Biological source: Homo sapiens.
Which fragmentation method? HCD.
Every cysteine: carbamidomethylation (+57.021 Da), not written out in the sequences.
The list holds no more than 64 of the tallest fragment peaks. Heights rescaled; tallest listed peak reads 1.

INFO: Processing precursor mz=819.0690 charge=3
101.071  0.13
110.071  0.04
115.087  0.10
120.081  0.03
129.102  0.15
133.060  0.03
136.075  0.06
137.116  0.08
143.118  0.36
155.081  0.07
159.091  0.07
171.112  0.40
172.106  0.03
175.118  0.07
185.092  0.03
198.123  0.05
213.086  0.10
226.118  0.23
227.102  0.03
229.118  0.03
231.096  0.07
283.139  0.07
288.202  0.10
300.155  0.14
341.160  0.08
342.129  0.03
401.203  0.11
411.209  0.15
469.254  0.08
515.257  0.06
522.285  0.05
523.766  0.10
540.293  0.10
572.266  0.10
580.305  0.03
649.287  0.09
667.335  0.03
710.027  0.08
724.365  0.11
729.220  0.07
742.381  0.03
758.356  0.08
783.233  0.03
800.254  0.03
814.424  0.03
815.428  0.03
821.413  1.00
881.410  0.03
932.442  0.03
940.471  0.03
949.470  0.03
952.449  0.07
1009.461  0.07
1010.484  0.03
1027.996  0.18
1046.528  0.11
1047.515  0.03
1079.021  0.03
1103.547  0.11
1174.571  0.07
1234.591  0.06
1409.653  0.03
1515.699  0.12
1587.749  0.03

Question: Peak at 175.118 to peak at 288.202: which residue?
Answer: Gap of 113.084 observed, consistent with residue mass 113.084 for leucine or isoleucine (L/I).

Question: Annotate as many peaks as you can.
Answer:
101.071: imm. Q
136.075: imm. Y
143.118: a(2)
155.081: int. PG
159.091: imm. W
171.112: b(2)
175.118: y(1)
198.123: int. PQ-CO
213.086: int. ET-H2O
226.118: int. PQ
227.102: int. PE
229.118: int. VE
231.096: int. ET
283.139: int. GPQ
288.202: y(2)
300.155: b(3)
341.160: int. PGW
342.129: int. PED
401.203: b(4)
411.209: y(7)++
469.254: int. PGWK
515.257: y(9)-NH3++
523.766: y(9)++
540.293: int. PGWKA
580.305: y(4)
667.335: y(5)
724.365: y(6)
758.356: y(14)++
821.413: y(7)
932.442: y(8)-NH3
940.471: b(9)
949.470: y(8)
1027.996: y(19)++
1046.528: y(9)
1103.547: y(10)
1174.571: y(11)
1409.653: b(14)
1515.699: y(14)

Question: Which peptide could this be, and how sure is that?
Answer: AVETPGWKAPEDAGPQPGSYEIR (secure)

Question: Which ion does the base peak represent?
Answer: Peak at m/z 821.413, assigned y(7): the last 7 residues (PGSYEIR), charge 1+.